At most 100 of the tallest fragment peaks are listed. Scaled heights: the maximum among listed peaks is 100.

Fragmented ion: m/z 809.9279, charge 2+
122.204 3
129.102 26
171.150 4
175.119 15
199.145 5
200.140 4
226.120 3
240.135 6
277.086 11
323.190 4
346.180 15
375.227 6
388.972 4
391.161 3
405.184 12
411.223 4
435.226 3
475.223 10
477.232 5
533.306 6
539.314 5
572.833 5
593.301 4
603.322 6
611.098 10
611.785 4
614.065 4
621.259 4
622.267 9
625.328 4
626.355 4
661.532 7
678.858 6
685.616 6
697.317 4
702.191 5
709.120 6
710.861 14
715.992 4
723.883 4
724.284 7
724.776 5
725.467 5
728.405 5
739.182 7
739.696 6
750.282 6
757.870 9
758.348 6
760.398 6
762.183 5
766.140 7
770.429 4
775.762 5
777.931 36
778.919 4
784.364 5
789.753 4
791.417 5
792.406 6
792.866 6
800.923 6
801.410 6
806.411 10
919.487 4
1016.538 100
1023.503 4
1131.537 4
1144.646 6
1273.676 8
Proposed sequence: VVM[Oxidation]EKPLGTDLASSR
How sure: 99%
Mass error: +1.0 ppm
Intensity explained: 50%
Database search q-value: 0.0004
Observed mass: 1617.841 Da
Order not shown by the fragments: G8-D10, L11-S14
Peak assignments: y10 = 1016.538; prec-64^2+ = 777.931; y1 = 175.119; b3 = 346.180; y13^2+ = 710.861; int M[Oxidation]EK = 405.184; b4 = 475.223; y8 = 806.411; y12 = 1273.676; prec-18^2+ = 800.923; y11 = 1144.646; y5 = 533.306; prec-17^2+ = 801.410; b5 = 603.322; y14^2+ = 760.398; y13-64^2+ = 678.858; b2 = 199.145; y9 = 919.487; a2 = 171.150; b4-64 = 411.223

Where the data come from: Proteins were cut into peptides with trypsin. Spectra were recorded on LTQ Orbitrap Elite using HCD fragmentation.